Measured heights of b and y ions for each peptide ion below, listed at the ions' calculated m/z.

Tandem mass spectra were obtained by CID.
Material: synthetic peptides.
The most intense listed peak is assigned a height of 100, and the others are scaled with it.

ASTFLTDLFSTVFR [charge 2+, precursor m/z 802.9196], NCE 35
260.1241[1.0%] b3+
322.1874[25.0%] y2+
407.1925[4.0%] b4+
421.2558[18.0%] y3+
492.7611[5.0%] y8++
520.2766[16.0%] b5+
522.3035[45.0%] y4+
543.2849[2.0%] y9++
599.8270[3.0%] y10++
609.3355[100.0%] y5+
621.3243[13.0%] b6+
673.3611[17.0%] y11++
723.8850[14.0%] y12++
736.3512[17.0%] b7+
756.4039[84.0%] y6+
767.4010[7.0%] y13++
849.4352[27.0%] b8+
869.4880[27.0%] y7+
984.5149[47.0%] y8+
996.5037[41.0%] b9+
1083.5356[16.0%] b10+
1085.5626[85.0%] y9+
1184.5834[4.0%] b11+
1198.6466[26.0%] y10+
1283.6519[7.0%] b12+
1345.7151[7.0%] y11+
1430.7202[6.0%] b13+

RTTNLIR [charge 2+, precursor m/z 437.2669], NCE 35
175.1190[84.4%] y1+
288.2030[9.4%] y2+
350.2110[6.2%] b6++
359.2037[68.8%] b3+
401.2871[9.4%] y3+
473.2467[25.0%] b4+
515.3300[6.2%] y4+
586.3307[56.2%] b5+
616.3777[21.9%] y5+
699.4148[100.0%] b6+
717.4254[25.0%] y6+

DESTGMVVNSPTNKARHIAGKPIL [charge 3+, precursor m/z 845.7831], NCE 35
245.1860[2.1%] y2+
332.1089[3.1%] b3+
342.2387[14.4%] y3+
470.3337[3.1%] y4+
490.1780[2.1%] b5+
502.8218[2.1%] y9++
527.3552[8.2%] y5+
598.3923[7.2%] y6+
602.3879[1.0%] y11++
621.2184[5.2%] b6+
659.4093[3.1%] y12++
709.9332[1.0%] y13++
711.4763[3.1%] y7+
720.2869[8.2%] b7+
730.8380[5.2%] b14++
758.4595[18.6%] y14++
801.9756[22.7%] y15++
819.3553[8.2%] b8+
858.9970[35.1%] y16++
908.5312[96.9%] y17++
912.9365[2.1%] b17++
933.3982[4.1%] b9+
958.0654[81.4%] y18++
969.4785[17.5%] b18++
1004.6364[5.2%] y9+
1020.4302[2.1%] b10+
1023.5857[23.7%] y19++
1033.5078[5.2%] b20++
1052.0964[62.9%] y20++
1075.6735[2.1%] y10+
1097.5553[100.0%] b21++
1102.6202[25.8%] y21++
1146.0817[33.0%] b22++
1202.6237[1.0%] b23++
1203.7684[1.0%] y11+
1218.5306[2.1%] b12+

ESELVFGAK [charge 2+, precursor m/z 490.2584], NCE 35
275.1714[17.0%] y3+
382.2211[4.0%] y7++
422.2398[100.0%] y4+
521.3082[45.0%] y5+
558.2770[1.0%] b5+
634.3923[9.0%] y6+
763.4349[4.0%] y7+

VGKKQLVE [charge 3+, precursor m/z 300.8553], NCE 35
148.0604[25.0%] y1+
157.0972[3.0%] b2+
247.1288[3.0%] y2+
271.1765[16.0%] b5++
285.1921[67.0%] b3+
327.7185[6.0%] b6++
360.2129[1.0%] y3+
372.7343[2.0%] y6++
377.2527[67.0%] b7++
401.2451[100.0%] y7++
654.4297[2.0%] b6+

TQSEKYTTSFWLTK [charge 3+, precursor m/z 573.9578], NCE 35
230.1135[13.0%] b2+
248.1605[3.0%] y2+
361.2445[2.0%] y3+
391.2158[2.0%] y6++
419.7007[4.0%] b7++
441.7396[3.0%] y7++
446.1881[2.0%] b4+
470.2245[2.0%] b8++
492.2635[2.0%] y8++
513.7405[2.0%] b9++
547.3239[11.0%] y4+
637.8426[2.0%] y10++
680.3144[2.0%] b11++
694.3923[9.0%] y5+
702.3639[5.0%] y11++
737.3464[14.0%] b6+
745.8799[100.0%] y12++
781.4243[12.0%] y6+
787.3803[3.0%] b13++
809.9092[2.0%] y13++
838.3941[3.0%] b7+
882.4720[8.0%] y7+
939.4418[1.0%] b8+
983.5197[1.0%] y8+

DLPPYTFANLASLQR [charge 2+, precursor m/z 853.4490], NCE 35
503.2936[5.0%] y4+
574.3307[2.0%] y5+
687.4148[2.0%] y6+
739.3936[100.0%] y13++
801.4577[2.0%] y7+
834.4033[1.0%] b7+
872.4948[2.0%] y8+
1019.4833[3.0%] b9+
1120.6110[2.0%] y10+
1132.5674[1.0%] b10+
1203.6045[3.0%] b11+
1380.7271[3.0%] y12+

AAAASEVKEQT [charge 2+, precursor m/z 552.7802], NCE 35
214.1186[7.1%] b3+
248.1241[1.2%] y2+
285.1557[11.8%] b4+
372.1878[7.1%] b5+
377.1667[1.2%] y3+
410.7060[1.2%] y7++
429.2218[5.9%] b9++
446.2245[2.4%] y8++
481.7431[11.8%] y9++
493.2511[100.0%] b10++
501.2303[17.7%] b6+
505.2617[23.5%] y4+
517.2617[2.4%] y10++
600.2988[20.0%] b7+
604.3301[25.9%] y5+
728.3937[5.9%] b8+
733.3727[12.9%] y6+
820.4047[27.1%] y7+
857.4363[11.8%] b9+
891.4418[9.4%] y8+
962.4789[3.5%] y9+
985.4949[12.9%] b10+

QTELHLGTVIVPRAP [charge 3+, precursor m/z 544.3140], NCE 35
220.6344[4.1%] y4++
270.1686[4.1%] y5++
326.7107[4.1%] y6++
343.2088[2.7%] y3+
426.7687[4.1%] y8++
440.2616[100.0%] y4+
455.2794[6.8%] y9++
472.2402[8.1%] b4+
490.2640[16.2%] b9++
511.8215[5.4%] y10++
539.3300[20.3%] y5+
580.3510[1.4%] y11++
596.3402[20.3%] b11++
609.2991[2.7%] b5+
636.8929[4.1%] y12++
644.8666[2.7%] b12++
652.4141[44.6%] y6+
701.4142[8.1%] y13++
722.3832[2.7%] b6+
751.4825[4.1%] y7+
758.4357[67.6%] b14++
852.5302[2.7%] y8+
909.5516[2.7%] y9+
979.5208[4.1%] b9+
1092.6047[1.4%] b10+

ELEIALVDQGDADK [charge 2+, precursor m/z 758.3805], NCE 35
243.1339[5.0%] b2+
262.1397[3.0%] y2+
333.1768[6.0%] y3+
372.1765[8.0%] b3+
448.2038[9.0%] y4+
480.7353[2.0%] y9++
485.2606[7.0%] b4+
505.2253[18.0%] y5+
556.2977[24.0%] b5+
572.7958[3.0%] y11++
633.2839[17.0%] y6+
637.3171[9.0%] y12++
669.3818[42.0%] b6+
693.8592[2.0%] y13++
748.3108[100.0%] y7+
768.4502[19.0%] b7+
847.3792[82.0%] y8+
883.4771[12.0%] b8+
960.4633[62.0%] y9+
1011.5357[12.0%] b9+
1031.5004[56.0%] y10+
1068.5571[8.0%] b10+
1144.5845[17.0%] y11+
1183.5841[5.0%] b11+
1254.6212[6.0%] b12+
1273.6271[4.0%] y12+
1369.6482[7.0%] b13+

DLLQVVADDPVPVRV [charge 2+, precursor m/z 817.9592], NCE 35
274.1874[14.0%] y2+
342.2024[3.0%] b3+
470.3085[100.0%] y4+
569.3770[16.0%] y5+
647.3617[2.0%] y12++
666.4297[22.0%] y6+
668.3978[19.0%] b6+
703.9037[4.0%] y13++
739.4349[16.0%] b7+
759.4197[18.0%] b14++
760.4457[1.0%] y14++
781.4567[17.0%] y7+
854.4618[10.0%] b8+
896.4836[21.0%] y8+
967.5208[35.0%] y9+
969.4888[17.0%] b9+
1066.5891[32.0%] y10+
1165.6576[86.0%] y11+
1293.7162[3.0%] y12+
1361.7311[27.0%] b13+

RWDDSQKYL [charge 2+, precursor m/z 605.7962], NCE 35
295.1652[21.0%] y2+
330.6404[5.0%] b5++
343.1877[2.0%] b2+
423.2602[10.0%] y3+
458.2146[17.0%] b3+
527.7457[2.0%] y8++
540.2489[100.0%] b8++
551.3188[2.0%] y4+
573.2416[43.0%] b4+
638.3508[14.0%] y5+
660.2736[8.0%] b5+
753.3777[5.0%] y6+
788.3322[48.0%] b6+
916.4272[70.0%] b7+